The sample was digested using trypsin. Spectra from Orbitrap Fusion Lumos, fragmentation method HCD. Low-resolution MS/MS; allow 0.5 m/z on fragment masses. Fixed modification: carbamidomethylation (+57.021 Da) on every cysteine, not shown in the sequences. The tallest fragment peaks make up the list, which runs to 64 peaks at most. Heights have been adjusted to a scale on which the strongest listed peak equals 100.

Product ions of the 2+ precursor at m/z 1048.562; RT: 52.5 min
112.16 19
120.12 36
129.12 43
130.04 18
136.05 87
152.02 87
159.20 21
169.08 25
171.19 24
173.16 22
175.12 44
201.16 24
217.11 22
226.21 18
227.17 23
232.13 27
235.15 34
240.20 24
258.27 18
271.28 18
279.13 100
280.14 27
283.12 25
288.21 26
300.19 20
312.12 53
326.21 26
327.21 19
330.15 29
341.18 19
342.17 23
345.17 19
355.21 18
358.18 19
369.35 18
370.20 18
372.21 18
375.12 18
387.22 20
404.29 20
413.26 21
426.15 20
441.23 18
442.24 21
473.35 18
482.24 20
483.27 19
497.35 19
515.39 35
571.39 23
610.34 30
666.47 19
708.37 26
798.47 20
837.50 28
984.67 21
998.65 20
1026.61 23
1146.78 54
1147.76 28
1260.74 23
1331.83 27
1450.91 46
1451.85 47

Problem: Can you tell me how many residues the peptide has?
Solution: Residues: 19.

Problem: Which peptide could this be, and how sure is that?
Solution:
1) M(+15.99)SGINFVANPLVNIHLQGR: 98%

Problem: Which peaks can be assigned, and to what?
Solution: {"y1": 175.12, "b2-18": 217.11, "y2": 232.13, "b2": 235.15, "y3-18": 342.17, "b4-18": 387.22, "y4": 473.35, "y5": 610.34, "b6 or y12^2": 666.47, "y7": 837.50, "y10": 1146.78, "y10 isotope": 1147.76, "y11": 1260.74, "y12": 1331.83}